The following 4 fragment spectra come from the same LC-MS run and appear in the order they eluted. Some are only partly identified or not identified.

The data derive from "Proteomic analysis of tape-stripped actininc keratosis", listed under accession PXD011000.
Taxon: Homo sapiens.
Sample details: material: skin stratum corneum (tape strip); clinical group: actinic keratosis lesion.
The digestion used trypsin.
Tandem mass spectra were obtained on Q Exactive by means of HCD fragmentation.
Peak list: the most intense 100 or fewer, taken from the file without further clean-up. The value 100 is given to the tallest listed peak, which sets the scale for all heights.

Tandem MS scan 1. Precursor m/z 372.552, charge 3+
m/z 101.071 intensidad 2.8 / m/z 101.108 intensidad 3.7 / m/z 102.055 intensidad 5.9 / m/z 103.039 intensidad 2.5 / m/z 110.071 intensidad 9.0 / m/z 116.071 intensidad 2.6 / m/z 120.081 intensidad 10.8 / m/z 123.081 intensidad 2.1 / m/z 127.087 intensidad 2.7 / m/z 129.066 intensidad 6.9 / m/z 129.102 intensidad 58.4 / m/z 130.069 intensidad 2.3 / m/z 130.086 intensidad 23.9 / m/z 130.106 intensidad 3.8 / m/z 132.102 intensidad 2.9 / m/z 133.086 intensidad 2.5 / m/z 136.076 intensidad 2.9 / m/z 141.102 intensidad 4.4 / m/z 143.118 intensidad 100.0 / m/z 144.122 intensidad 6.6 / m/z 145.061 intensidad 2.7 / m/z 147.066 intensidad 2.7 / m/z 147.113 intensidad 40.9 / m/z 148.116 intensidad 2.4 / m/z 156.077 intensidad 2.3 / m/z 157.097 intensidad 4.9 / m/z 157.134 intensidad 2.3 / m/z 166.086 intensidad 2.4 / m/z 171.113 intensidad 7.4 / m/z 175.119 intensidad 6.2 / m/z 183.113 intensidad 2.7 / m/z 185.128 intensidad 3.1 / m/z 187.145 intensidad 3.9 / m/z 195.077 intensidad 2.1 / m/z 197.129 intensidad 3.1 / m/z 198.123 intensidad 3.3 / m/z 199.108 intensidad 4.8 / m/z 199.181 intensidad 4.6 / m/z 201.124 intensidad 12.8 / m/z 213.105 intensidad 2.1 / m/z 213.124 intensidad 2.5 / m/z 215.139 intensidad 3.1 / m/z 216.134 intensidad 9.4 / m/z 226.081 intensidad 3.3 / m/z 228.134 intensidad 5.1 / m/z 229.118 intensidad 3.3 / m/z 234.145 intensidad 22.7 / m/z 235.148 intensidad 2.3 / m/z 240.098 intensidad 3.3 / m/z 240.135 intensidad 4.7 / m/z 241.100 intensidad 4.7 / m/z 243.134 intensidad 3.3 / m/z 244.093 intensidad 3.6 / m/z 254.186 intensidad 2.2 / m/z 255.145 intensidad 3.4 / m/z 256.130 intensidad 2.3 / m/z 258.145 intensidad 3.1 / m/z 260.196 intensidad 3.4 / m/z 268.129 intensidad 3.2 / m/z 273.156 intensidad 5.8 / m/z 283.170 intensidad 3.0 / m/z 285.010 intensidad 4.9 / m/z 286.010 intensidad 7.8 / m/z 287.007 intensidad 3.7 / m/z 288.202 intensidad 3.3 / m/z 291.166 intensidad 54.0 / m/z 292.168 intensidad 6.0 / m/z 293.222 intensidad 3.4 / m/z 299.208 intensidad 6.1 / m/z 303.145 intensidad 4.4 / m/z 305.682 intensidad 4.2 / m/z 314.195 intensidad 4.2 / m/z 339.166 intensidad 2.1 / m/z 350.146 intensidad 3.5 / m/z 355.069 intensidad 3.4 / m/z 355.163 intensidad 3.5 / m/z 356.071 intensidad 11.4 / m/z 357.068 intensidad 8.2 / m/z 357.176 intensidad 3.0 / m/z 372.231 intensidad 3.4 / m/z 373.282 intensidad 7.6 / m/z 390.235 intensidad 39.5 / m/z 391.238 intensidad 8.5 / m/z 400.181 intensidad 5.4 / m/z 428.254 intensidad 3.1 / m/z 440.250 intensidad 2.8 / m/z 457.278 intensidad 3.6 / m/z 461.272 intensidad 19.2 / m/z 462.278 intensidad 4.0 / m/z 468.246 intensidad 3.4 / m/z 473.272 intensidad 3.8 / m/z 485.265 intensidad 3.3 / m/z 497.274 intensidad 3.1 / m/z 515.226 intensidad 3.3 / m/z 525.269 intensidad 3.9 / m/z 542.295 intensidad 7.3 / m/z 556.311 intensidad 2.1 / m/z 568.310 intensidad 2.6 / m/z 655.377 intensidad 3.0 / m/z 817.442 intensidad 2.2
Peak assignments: 147.11 is y1, 234.15 is y2, 291.17 is y3, 390.24 is y4, 461.27 is y5, 817.44 is y8, 473.27 is y9^2, 171.11 is b1, 299.21 is b2, 428.25 is b3, 542.30 is b4, 655.38 is b5, 129.10 is y1-18, 130.09 is y1-17, 216.13 is y2-18, 273.16 is y3-18, 141.10 is b2-18^2, 525.27 is b4-17, 143.12 is a1, 145.06 is int. GS, 157.10 is int. VG, 157.13 is int. LA-28, 185.13 is int. LA, 226.08 is int. EN-18, 228.13 is int. NL, 240.14 is int. KE-18, 244.09 is int. EN, 258.15 is int. KE, 339.17 is int. ENL-18, 357.18 is int. ENL, 101.11 is immonium K, 102.06 is immonium E, 130.11 is y1-18 13C, 144.12 is a1 13C, 148.12 is y1 13C, 235.15 is y2 13C, 292.17 is y3 13C, 391.24 is y4 13C, 462.28 is y5 13C
Interpretation: (cam)-IKENLAVGSK [0.90]
Calculated monoisotopic mass: 1114.6346 Da
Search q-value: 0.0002
Organism: Homo sapiens
Precursor neutral mass: 1114.634 Da

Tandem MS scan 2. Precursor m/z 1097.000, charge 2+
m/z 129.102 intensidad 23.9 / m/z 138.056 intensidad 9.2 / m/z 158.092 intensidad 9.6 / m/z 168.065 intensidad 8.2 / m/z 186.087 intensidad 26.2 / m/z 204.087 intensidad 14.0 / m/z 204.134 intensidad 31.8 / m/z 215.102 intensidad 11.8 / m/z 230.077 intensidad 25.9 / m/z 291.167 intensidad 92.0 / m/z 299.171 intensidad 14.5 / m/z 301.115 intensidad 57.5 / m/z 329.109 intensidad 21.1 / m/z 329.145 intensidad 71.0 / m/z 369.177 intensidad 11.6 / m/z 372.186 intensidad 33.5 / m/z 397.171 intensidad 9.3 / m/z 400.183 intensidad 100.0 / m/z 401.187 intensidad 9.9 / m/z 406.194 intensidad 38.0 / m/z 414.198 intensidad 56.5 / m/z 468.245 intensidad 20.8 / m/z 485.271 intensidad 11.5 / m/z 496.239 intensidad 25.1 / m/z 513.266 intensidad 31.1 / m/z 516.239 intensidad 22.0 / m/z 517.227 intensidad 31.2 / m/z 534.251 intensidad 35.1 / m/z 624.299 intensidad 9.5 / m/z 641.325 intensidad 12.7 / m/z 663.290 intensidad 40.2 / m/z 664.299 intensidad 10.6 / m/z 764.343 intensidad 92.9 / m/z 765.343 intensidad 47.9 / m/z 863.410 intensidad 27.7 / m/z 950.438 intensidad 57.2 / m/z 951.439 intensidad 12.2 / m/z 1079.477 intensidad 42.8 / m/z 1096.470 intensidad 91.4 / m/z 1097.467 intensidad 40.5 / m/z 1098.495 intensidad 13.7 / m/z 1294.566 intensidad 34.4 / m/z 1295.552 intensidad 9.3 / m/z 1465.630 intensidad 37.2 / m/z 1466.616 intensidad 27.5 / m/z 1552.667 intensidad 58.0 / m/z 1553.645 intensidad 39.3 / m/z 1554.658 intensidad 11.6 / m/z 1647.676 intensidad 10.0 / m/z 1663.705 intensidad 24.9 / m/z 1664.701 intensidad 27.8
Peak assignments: no assignments
Interpretation: none found
Precursor neutral mass: 2191.985 Da

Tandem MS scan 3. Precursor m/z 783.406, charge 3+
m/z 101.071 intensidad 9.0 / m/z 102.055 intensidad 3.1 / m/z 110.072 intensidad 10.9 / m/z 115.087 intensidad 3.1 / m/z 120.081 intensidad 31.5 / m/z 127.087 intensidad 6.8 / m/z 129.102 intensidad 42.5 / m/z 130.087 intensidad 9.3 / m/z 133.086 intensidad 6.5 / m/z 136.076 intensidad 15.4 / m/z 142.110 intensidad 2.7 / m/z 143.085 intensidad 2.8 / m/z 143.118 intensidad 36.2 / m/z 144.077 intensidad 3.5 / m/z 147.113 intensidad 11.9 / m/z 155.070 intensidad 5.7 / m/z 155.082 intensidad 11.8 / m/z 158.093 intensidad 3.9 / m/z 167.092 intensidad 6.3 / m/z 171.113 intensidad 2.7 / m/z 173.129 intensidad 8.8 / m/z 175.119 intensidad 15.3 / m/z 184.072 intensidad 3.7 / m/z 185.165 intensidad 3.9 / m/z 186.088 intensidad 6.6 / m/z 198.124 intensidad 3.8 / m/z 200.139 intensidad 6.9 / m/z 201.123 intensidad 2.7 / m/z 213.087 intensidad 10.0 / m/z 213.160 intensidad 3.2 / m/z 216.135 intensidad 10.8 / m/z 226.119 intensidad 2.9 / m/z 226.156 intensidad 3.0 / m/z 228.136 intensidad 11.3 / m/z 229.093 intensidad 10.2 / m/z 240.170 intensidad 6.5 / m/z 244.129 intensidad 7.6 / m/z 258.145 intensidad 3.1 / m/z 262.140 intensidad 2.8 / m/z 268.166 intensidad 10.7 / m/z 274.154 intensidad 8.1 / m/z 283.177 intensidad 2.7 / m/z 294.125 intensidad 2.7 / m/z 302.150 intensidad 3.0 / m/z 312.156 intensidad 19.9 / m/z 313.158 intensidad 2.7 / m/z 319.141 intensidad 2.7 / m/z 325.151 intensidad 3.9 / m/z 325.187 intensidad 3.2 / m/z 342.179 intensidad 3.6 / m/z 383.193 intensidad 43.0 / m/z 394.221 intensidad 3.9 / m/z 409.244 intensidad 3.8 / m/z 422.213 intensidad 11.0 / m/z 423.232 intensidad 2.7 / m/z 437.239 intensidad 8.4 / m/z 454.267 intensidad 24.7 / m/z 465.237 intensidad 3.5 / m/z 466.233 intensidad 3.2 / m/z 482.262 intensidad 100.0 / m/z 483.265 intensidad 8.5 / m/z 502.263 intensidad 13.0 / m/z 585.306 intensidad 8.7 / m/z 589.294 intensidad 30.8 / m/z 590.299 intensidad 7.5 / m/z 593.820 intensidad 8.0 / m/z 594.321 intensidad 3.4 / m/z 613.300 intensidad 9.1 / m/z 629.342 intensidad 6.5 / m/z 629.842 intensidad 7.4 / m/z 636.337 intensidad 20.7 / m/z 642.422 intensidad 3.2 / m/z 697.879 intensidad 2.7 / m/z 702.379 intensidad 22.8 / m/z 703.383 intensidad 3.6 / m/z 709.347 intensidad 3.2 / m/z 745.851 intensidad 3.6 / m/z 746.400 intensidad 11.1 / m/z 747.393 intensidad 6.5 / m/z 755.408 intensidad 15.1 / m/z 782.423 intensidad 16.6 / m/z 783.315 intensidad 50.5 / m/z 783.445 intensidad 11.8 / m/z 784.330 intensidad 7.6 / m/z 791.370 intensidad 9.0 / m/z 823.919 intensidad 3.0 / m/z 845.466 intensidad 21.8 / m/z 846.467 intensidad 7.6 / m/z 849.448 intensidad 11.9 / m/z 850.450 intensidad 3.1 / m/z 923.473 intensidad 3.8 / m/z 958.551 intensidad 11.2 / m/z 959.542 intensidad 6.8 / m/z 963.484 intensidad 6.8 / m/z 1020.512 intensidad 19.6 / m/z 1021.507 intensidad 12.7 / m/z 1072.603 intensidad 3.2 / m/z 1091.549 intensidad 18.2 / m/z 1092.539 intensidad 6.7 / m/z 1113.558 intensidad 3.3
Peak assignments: 175.12 is y1, 502.26 is y4, 589.29 is y5, 702.38 is y6, 849.45 is y7, 963.48 is y8, 1020.51 is y9, 1091.55 is y10, 228.14 is b2, 422.21 is b4, 746.40 is b7, 845.47 is b8, 423.23 is b8^2, 958.55 is b9, 1072.60 is b10, 593.82 is b11^2, 629.34 is b12^2, 823.92 is b16^2, 158.09 is y1-17, 585.31 is b11-17^2, 129.10 is a1, 200.14 is a2, 394.22 is a4, 319.14 is int. GNF, 325.19 is int. PNI, 342.18 is int. INN, 102.06 is immonium E, 110.07 is immonium H, 120.08 is immonium F, 590.30 is y5 13C, 594.32 is b11^2 13C, 629.84 is b12^2 13C, 703.38 is y6 13C, 846.47 is b8 13C, 850.45 is y7 13C, 1021.51 is y9 13C
Interpretation: (cam)-VAGHPNIVINNAAGNFISPTER [0.35]; alternatively VAGH(cam)PNIVINNAAGNFISPTER [0.30]
The site of the modification is ambiguous.
Precursor neutral mass: 2347.196 Da

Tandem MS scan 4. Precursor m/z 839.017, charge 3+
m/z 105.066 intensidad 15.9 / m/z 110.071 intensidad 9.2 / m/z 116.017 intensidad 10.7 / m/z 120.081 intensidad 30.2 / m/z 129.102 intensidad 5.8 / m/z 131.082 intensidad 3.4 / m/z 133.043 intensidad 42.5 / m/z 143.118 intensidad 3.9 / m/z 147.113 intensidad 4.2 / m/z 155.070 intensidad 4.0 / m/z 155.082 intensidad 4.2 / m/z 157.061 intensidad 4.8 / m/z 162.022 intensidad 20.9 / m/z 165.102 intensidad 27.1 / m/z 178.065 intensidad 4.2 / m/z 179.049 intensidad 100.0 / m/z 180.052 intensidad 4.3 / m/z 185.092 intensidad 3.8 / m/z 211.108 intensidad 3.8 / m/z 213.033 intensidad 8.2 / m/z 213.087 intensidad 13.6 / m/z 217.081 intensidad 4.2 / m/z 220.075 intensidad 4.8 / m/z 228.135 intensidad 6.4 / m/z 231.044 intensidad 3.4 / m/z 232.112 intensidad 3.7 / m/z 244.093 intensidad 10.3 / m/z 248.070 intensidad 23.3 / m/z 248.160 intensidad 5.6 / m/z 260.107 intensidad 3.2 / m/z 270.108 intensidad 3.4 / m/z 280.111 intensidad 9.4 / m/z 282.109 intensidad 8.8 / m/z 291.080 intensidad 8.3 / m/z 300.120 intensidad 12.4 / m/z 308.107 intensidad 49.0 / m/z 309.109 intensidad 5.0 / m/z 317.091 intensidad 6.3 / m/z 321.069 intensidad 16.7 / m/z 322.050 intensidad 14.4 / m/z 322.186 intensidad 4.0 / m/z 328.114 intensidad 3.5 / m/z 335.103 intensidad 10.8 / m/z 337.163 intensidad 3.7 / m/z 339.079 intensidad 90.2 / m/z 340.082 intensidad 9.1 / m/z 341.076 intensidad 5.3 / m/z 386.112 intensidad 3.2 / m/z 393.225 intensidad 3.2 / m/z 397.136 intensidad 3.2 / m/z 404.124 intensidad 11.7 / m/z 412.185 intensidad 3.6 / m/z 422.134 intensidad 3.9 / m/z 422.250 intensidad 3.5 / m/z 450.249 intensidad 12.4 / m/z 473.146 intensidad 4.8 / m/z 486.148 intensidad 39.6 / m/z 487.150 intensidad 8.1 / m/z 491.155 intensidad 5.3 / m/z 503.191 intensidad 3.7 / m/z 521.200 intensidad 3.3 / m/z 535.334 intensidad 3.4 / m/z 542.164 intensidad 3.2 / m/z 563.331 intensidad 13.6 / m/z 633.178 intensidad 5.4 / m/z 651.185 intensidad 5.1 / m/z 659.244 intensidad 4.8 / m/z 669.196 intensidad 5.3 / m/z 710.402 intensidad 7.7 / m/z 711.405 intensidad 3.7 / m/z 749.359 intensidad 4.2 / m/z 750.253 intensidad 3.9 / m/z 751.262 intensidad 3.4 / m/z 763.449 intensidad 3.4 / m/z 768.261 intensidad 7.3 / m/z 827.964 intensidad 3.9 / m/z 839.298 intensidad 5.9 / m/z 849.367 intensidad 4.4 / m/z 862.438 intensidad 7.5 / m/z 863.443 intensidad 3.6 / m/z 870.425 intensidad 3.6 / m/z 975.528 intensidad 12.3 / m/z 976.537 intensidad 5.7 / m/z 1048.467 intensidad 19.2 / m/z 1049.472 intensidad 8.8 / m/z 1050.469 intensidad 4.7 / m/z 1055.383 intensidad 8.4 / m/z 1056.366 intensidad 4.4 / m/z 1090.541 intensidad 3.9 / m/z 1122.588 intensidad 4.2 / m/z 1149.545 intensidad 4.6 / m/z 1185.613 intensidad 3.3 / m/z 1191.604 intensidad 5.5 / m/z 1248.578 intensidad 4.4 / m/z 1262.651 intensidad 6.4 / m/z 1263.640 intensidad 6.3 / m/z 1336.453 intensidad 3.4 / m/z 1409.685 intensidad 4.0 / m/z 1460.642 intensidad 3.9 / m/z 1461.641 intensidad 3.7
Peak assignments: 179.05 is y1, 339.08 is y2, 486.15 is y3, 849.37 is y6, 1048.47 is y9, 1248.58 is y11, 1460.64 is y13, 248.07 is b2, 335.10 is b3, 422.13 is b4, 669.20 is b6, 768.26 is b7, 1055.38 is b10, 321.07 is y2-18, 317.09 is b3-18, 404.12 is b4-18, 491.16 is b5-18, 651.19 is b6-18, 750.25 is b7-18, 220.08 is a2, 185.09 is int. DP-28, 213.09 is int. DP, 217.08 is int. TD, 232.11 is int. C(cam)V-28, 260.11 is int. C(cam)V, 280.11 is int. FC(cam)-28, 282.11 is int. PDS-18, 300.12 is int. PDS, 308.11 is int. FC(cam), 322.19 is int. AHL, 328.11 is int. DPD, 337.16 is int. GAAH, 393.23 is int. AAHL, 110.07 is immonium H, 120.08 is immonium F, 133.04 is immonium C(cam), 180.05 is y1 13C, 309.11 is int. FC(cam) 13C, 340.08 is y2 13C, 487.15 is y3 13C, 751.26 is b7-18 13C, 1049.47 is y9 13C, 1050.47 is y9 13C2, 1461.64 is y13 13C
Interpretation: SC(cam)SSSC(cam)VATDPDSIGAAHLIFC(cam)C(cam) [0.99]
Calculated monoisotopic mass: 2514.0284 Da
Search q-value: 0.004
Organism: Homo sapiens
Precursor neutral mass: 2514.029 Da